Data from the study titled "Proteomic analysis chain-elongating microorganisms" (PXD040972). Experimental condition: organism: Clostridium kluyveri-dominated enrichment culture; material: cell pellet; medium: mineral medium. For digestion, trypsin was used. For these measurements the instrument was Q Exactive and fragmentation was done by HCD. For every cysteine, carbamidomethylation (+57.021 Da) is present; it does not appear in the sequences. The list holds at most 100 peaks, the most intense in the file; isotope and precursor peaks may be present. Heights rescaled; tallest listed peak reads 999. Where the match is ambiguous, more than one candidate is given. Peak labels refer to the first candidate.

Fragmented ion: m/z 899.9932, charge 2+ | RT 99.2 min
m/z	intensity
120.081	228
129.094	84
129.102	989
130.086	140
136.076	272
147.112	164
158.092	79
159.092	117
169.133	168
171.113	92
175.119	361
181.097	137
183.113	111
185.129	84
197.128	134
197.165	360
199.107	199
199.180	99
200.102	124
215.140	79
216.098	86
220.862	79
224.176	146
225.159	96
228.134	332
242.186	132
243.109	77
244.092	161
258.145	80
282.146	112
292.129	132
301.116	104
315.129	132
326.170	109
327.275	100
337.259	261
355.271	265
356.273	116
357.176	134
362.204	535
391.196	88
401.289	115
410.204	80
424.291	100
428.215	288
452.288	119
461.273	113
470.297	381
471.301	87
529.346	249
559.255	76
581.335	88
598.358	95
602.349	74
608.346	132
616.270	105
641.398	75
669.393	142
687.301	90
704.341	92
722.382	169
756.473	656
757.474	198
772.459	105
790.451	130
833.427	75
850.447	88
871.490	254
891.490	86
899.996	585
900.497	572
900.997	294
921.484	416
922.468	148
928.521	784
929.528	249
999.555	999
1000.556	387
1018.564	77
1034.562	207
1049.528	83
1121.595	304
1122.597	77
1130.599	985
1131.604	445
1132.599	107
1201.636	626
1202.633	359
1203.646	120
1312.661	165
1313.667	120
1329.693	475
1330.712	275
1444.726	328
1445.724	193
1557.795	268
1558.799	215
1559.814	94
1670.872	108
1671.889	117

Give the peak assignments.
158.092 → y1-NH3
171.113 → int IG
175.119 → y1
185.129 → int AL
200.102 → int QA
216.098 → int DQ-CO
224.176 → b2-H2O
225.159 → b2-NH3
228.134 → int NI
242.186 → b2
244.092 → int DQ
315.129 → int DQA
327.275 → a3
337.259 → b3-H2O
355.271 → b3
356.273 → b3 isotope
357.176 → int LDQ
401.289 → y3
428.215 → int LDQA
452.288 → b4-H2O
470.297 → b4
471.301 → b4 isotope
529.346 → y5
581.335 → b5-NH3
598.358 → b5
641.398 → a6
669.393 → b6
756.473 → y7
757.474 → y7 isotope
871.490 → y8
891.490 → parent-NH3 2+
899.996 → parent 2+
900.497 → parent 2+ isotope
900.997 → parent 2+ 2nd isotope
928.521 → y9
929.528 → y9 isotope
999.555 → y10
1000.556 → y10 isotope
1130.599 → y11
1131.604 → y11 isotope
1132.599 → y11 2nd isotope
1201.636 → y12
1202.633 → y12 isotope
1203.646 → y12 2nd isotope
1312.661 → y13-NH3
1313.667 → y13-NH3 isotope
1329.693 → y13
1444.726 → y14
1445.724 → y14 isotope
1557.795 → y15
1558.799 → y15 isotope
1559.814 → y15 2nd isotope
1670.872 → y16
1671.889 → y16 isotope

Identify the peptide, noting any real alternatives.
#1 KLLDQAMAGDNIGALLR, high, 99%

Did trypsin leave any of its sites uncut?
Yes; the enzyme missed 1, after K1.

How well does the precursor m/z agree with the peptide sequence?
With a calculated m/z of 899.9958, the error comes to -2.9 ppm.

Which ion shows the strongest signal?
The signal at m/z 999.555 is annotated y10: the last 10 residues (AGDNIGALLR), charge 1+.